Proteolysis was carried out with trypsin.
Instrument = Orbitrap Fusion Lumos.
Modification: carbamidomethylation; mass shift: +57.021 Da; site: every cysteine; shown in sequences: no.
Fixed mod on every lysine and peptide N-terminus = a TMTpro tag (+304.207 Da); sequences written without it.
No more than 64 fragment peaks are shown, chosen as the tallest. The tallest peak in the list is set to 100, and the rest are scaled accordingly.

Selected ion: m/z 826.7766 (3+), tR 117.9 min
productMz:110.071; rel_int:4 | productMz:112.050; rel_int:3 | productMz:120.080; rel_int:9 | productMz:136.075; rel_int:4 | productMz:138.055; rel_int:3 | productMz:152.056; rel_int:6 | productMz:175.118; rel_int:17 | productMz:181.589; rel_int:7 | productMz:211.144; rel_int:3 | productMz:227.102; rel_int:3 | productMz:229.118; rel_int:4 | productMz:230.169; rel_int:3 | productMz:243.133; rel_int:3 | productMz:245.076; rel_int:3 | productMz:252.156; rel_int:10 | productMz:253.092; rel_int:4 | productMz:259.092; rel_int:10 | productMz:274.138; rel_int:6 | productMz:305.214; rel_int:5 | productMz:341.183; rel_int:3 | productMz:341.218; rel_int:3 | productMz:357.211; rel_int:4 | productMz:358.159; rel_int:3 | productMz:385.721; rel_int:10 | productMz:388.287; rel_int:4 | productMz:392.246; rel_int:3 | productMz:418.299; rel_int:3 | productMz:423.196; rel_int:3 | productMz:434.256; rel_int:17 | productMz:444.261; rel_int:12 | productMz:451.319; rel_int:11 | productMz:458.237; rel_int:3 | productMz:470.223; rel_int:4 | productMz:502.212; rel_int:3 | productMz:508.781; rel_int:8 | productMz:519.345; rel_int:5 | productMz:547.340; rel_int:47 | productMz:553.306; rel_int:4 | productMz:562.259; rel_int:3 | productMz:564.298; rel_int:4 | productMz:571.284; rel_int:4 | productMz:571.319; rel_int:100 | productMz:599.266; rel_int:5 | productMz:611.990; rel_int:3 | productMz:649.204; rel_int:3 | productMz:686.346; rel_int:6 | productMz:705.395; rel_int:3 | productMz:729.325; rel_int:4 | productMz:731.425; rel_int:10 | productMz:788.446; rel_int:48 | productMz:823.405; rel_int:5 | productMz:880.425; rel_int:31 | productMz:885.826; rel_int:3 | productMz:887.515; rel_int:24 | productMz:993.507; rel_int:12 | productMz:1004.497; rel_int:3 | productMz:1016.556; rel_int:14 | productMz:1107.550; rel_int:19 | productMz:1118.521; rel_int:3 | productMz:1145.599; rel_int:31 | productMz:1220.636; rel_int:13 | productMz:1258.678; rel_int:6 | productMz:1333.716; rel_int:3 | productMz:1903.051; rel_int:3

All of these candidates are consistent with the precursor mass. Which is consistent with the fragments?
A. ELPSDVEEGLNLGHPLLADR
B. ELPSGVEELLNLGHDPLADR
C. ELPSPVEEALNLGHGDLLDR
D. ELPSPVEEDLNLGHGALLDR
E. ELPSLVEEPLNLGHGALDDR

Answer: B

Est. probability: 99%
What each peak is:
ion	m/z
y1	175.118
y5	571.319
y6	686.346
y7	823.405
y8	880.425
y9	993.507
y10	1107.550
y11	1220.636
y12	1333.716
b1	434.256
b2	547.340
b4	731.425
b5	788.446
b6	887.515
b7	1016.556
b8	1145.599
b9	1258.678
y5-H2O	553.306
a2	519.345
int. LP	211.144
int. VE	229.118
int. EL	243.133
int. HD	253.092
int. EE	259.092
int. PSGV	341.183
int. LLN	341.218
int. VEE	358.159
int. LGHD	423.196
int. PSGVE	470.223
int. PSGVEE	599.266
immonium H	110.071
cleaved tag	305.214